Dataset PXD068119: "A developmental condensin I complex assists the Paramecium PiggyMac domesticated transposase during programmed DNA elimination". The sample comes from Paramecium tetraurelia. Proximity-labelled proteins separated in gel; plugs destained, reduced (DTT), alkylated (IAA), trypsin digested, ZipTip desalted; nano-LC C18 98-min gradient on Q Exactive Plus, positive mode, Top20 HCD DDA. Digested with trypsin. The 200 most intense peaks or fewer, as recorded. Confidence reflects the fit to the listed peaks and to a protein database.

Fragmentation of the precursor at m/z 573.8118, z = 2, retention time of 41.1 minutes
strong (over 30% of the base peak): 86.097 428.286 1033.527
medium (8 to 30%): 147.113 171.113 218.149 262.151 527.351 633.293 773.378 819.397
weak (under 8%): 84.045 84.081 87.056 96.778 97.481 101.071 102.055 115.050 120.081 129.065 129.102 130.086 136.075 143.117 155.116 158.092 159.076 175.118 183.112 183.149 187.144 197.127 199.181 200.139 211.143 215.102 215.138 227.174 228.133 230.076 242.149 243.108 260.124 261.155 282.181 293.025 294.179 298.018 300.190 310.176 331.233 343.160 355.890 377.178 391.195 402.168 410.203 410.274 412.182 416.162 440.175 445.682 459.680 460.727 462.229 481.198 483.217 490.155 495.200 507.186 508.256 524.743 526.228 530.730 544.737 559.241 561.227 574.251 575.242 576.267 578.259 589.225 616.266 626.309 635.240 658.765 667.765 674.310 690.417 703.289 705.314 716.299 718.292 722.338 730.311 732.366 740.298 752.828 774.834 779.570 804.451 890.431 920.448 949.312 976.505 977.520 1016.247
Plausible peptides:
- IGGDNYVPLAK	near certain
Formula: C52H83N13O16; Error: +0.8 ppm; Share of listed intensity explained: 58%; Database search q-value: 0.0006; Organism: Paramecium tetraurelia; Neutral mass: 1145.609 Da
Ions assigned: {"86.097": "imm L/I", "428.286": "y4", "1033.527": "y10", "527.351": "y5", "171.113": "b2", "218.149": "y2", "147.113": "y1", "129.102": "y1-H2O", "690.417": "y6", "282.181": "int. PLA", "976.505": "y9", "143.117": "a2", "200.139": "a3", "440.175": "b5-NH3", "136.075": "imm Y", "130.086": "y1-NH3", "343.160": "b4", "211.143": "int. PL", "804.451": "y7", "197.127": "int. VP", "228.133": "b3", "230.076": "int. DN", "84.081": "imm K-NH3", "410.274": "y4-H2O", "87.056": "imm N", "331.233": "y3", "508.256": "y10-H2O^2+", "183.149": "int. PL-CO", "115.050": "int. GG"}